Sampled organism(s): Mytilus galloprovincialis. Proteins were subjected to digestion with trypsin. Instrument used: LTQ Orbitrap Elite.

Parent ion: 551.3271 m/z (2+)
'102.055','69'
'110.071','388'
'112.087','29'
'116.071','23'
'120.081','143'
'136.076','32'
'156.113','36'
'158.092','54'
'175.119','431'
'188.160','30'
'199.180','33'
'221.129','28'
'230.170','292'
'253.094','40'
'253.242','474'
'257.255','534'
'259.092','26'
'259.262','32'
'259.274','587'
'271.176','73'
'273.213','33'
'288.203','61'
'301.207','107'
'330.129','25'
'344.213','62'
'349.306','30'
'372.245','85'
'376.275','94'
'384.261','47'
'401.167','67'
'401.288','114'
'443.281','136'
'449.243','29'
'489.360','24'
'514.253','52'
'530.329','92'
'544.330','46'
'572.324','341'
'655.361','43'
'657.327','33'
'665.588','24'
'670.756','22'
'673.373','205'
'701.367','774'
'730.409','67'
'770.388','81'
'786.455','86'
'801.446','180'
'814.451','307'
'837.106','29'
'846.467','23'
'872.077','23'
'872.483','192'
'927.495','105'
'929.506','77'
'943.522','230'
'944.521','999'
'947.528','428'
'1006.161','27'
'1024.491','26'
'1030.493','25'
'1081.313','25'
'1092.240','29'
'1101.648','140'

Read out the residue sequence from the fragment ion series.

Neutral precursor mass: 1100.640 Da, from m/z 551.3271 at charge 2+.

y ions read from the C-terminal end; the starting point is water plus a proton (19.018):
y1 175.119: +156.101 = R
y2 288.203: +113.084 = L/I
y3 401.288: +113.085 = L/I
y4 530.329: +129.041 = E
y6 730.409: +200.080 = possibly A + E
y7 801.446: +71.037 = A
From the final y ion to the full peptide (MH+): 300.20 = A with the terminal +229.16

We read the b series from the N-terminus, starting from a proton (1.007):
b1 301.207: +300.200 = A with the terminal +229.16
b2 372.245: +71.038 = A
b3 443.281: +71.036 = A
b4 572.324: +129.043 = E
b5 701.367: +129.043 = E
b6 814.451: +113.084 = L/I
What remains between the final b ion and the whole peptide (MH+, less water)? 269.19 = possibly L/I + R

With a calculated mass of 1100.639 Da, (+229.16)-AAAEELIR is the matched peptide. The steps do not tell L from I, so the letters chosen there are not shown by the ladders.

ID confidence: 99%
Peak annotations: 175.119 [y1], 288.203 [y2], 401.288 [y3], 530.329 [y4], 730.409 [y6], 801.446 [y7], 301.207 [b1], 372.245 [b2], 443.281 [b3], 572.324 [b4], 701.367 [b5], 814.451 [b6], 158.092 [y1-NH3], 271.176 [y2-NH3], 384.261 [y3-NH3], 273.213 [a1], 544.330 [a4], 673.373 [a5], 786.455 [a6], 1101.648 [precursor], 330.129 [int AEE], 401.167 [int AAEE], 102.055 [E immonium], 112.087 [R-NH3 immonium], 230.170 [tag ion]